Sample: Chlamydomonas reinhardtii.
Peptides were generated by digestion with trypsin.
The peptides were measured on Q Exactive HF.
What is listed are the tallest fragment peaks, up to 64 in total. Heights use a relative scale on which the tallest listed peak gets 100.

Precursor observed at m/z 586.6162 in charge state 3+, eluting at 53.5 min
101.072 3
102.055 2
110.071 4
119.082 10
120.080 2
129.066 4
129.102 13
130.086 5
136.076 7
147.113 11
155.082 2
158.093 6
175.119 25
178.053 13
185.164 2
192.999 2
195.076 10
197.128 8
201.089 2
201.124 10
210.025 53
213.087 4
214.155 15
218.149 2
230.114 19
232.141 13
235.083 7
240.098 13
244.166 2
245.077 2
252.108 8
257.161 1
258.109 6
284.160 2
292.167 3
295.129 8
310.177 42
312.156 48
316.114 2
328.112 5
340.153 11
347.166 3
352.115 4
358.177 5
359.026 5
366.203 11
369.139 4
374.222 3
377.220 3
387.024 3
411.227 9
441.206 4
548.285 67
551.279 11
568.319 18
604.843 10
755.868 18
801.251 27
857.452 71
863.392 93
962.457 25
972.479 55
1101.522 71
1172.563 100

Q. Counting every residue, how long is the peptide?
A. A total of 14 residues.

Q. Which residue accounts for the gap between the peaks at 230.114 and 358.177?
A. Subtraction gives 128.063, which matches the residue mass of glutamine (Q) (128.059).

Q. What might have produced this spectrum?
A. {"TQQEVAEDYRLDYK": "confident, 99%"}

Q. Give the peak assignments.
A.
  101.072 Imm-Q
  102.055 Imm-E
  129.102 y1-H2O
  130.086 y1-NH3
  136.076 Imm-Y
  147.113 y1
  213.087 b2-NH3
  230.114 b2
  292.167 y2-H2O
  310.177 y2
  316.114 AED internal
  358.177 b3
  548.285 DYRL internal
  755.868 y12-H2O++
  857.452 y6
  972.479 y7
  1101.522 y8
  1172.563 y9

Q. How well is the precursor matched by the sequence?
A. Expected m/z 586.6162; deviation 0.0 ppm.

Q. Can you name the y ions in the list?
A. y1, y2, y6, y7, y8 and y9.